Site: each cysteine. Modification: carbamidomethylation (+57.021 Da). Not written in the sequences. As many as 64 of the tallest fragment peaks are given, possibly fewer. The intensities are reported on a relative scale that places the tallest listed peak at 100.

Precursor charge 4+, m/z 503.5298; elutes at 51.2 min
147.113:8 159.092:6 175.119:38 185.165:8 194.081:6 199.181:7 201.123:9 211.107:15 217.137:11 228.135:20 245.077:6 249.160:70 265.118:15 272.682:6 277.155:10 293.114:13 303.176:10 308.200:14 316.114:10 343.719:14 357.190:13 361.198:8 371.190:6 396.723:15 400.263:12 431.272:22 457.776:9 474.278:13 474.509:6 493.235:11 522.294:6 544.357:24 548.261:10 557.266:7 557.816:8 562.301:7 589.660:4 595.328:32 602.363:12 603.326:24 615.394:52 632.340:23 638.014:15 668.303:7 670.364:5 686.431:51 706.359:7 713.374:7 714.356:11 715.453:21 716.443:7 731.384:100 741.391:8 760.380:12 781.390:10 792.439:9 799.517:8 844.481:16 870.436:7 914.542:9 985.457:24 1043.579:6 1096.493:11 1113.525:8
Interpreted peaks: y1 175.119 | b2-17 211.107 | b2 228.135 | y4(2+) 272.682 | y2 303.176 | y5(2+) 308.200 | internal AED 316.114 | y6(2+) 343.719 | internal GLAE 371.190 | y7(2+) 400.263 | y3 431.272 | y8(2+) 457.776 | y9(2+) 522.294 | y4 544.357 | y10(2+) 557.816 | y15(3+) 562.301 | y16(3+) 595.328 | y5 615.394 | y17(3+) 638.014 | y6 686.431 | y7 799.517 | y8 914.542 | y9 1043.579
Peptide: VQVERDGLAEDLAALKQR - 0.99
PTMs: none | Formula: C85H147N27O29 | Monoisotopic mass: 2010.0858 Da | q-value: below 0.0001 | Measured neutral mass: 2010.090 Da | Order taken from the database: E4-L8

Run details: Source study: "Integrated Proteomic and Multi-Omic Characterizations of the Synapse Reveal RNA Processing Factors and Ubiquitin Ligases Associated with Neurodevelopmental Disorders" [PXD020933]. Organisms in this study: Homo sapiens and Mus musculus. Recorded for this sample: strain: hiPSC-derived induced neurons; material: induced neurons; time: 3 weeks; extract: postsynaptic density fraction. The protease here was trypsin. Peptides were fragmented with HCD and the spectra were recorded on Q Exactive.